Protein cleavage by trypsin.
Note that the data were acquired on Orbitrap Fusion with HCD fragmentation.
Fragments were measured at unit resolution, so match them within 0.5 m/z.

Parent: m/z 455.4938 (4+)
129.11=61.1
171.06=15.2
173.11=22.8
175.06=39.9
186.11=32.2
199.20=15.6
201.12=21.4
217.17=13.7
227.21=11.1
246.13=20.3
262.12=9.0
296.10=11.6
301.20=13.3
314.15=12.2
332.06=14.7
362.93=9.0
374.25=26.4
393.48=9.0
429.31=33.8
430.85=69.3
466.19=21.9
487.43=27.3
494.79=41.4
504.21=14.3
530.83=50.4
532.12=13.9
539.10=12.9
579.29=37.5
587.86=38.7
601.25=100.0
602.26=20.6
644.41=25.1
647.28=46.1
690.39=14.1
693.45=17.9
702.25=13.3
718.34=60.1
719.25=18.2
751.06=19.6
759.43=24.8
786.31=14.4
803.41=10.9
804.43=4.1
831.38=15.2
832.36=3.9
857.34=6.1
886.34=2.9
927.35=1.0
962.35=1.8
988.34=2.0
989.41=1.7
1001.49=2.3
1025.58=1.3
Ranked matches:
1) TRIFEAIMAGKPEEAR, probability 99%
Modified residues: none
Molecular formula: C79H131N23O24S
Theoretical neutral mass: 1817.9458 Da
Matched intensity: 44%
Precursor neutral mass: 1817.946 Da
Order not shown by the fragments: T1-I3, F4-E5, G10-K11
Assignments: 175.06 = y1; 186.11 = b3++; 246.13 = y2; 301.20 = y5++; 429.31 = y8++; 494.79 = y9++; 504.21 = y4; 601.25 = y5; 602.26 = y5 isotope; 647.28 = b5; 690.39 = a6; 718.34 = b6; 719.25 = b6 isotope; 786.31 = y7; 803.41 = a7; 831.38 = b7; 832.36 = b7 isotope; 857.34 = y8